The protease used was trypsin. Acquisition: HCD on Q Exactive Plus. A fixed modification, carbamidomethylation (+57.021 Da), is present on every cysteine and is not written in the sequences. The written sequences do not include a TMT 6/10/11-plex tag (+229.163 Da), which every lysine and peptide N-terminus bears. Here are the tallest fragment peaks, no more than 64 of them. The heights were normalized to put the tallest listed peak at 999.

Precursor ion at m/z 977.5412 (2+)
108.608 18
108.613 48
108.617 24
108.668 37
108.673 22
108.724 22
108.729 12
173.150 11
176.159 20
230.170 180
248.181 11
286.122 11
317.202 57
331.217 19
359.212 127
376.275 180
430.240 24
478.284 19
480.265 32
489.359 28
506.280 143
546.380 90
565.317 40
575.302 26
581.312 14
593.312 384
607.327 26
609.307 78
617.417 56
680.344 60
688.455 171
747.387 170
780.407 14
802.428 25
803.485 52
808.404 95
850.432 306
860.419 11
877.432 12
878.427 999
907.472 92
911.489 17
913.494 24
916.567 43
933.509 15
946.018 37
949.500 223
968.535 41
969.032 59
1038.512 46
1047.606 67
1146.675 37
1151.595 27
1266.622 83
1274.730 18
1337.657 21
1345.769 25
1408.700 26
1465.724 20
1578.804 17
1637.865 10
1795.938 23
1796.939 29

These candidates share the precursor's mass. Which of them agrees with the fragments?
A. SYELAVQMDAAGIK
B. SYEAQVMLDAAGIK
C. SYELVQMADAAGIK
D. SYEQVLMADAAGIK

Choice B, SYEAQVMLDAAGIK. The b and y ion matches total 17 for A, 25 for B, 18 for C and 18 for D.

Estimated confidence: near certain
Peaks accounted for:
230.17 cleaved tag
317.20 b1+
376.28 y1+
480.27 b2+
489.36 y2+
546.38 y3+
581.31 a3+
609.31 b3+
617.42 y4+
680.34 b4+
688.46 y5+
780.41 a5+
803.49 y6+
808.40 b5+
907.47 b6+
916.57 y7+
968.54 p-H2O++
969.03 p-NH3++
1038.51 b7+
1047.61 y8+
1146.68 y9+
1151.60 b8+
1266.62 b9+
1274.73 y10+
1337.66 b10+
1345.77 y11+
1408.70 b11+
1465.72 b12+
1578.80 b13+
1637.87 y13+